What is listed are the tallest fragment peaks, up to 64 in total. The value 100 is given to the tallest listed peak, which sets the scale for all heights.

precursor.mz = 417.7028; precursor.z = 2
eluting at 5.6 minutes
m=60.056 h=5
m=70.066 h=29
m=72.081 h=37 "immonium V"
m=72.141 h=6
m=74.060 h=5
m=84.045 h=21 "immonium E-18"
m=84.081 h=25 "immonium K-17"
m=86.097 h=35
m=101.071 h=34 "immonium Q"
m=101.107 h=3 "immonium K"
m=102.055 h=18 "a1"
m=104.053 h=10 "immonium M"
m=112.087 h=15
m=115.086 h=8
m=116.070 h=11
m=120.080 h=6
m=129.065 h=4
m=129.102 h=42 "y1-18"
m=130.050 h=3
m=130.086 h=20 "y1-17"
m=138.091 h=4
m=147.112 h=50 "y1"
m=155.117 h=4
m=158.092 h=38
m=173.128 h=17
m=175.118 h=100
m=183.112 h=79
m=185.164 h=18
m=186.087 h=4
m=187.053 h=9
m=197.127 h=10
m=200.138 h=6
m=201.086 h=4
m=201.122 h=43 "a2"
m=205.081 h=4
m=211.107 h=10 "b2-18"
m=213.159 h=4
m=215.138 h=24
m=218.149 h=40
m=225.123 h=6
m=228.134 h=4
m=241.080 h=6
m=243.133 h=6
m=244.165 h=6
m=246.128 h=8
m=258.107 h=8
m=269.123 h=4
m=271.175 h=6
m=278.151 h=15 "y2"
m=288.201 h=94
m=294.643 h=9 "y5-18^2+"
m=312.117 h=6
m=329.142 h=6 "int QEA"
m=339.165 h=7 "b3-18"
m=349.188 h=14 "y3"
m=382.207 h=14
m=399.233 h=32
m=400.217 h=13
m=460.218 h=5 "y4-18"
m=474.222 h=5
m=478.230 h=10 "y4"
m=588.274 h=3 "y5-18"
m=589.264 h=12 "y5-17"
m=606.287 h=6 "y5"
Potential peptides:
1. EVQEAMK - 98%
Modifications: none | Molecular formula: C34H59N9O13S | Monoisotopic mass: 833.3953 Da | Matched intensity: 36% | Bond coverage: 5 of 6 | Protein match: Chaperone protein DnaK (dnaK, A0A0K2GDF1) | Position in protein: 81-87 | Species: Nitrospira moscoviensis | Measured neutral mass: 833.391 Da | Order not shown by the fragments: E1-V2

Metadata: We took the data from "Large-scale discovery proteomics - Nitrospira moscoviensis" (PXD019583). The sample analysed here came from Nitrospira moscoviensis. Proteolysis was carried out with trypsin. Note that the instrument was Q Exactive.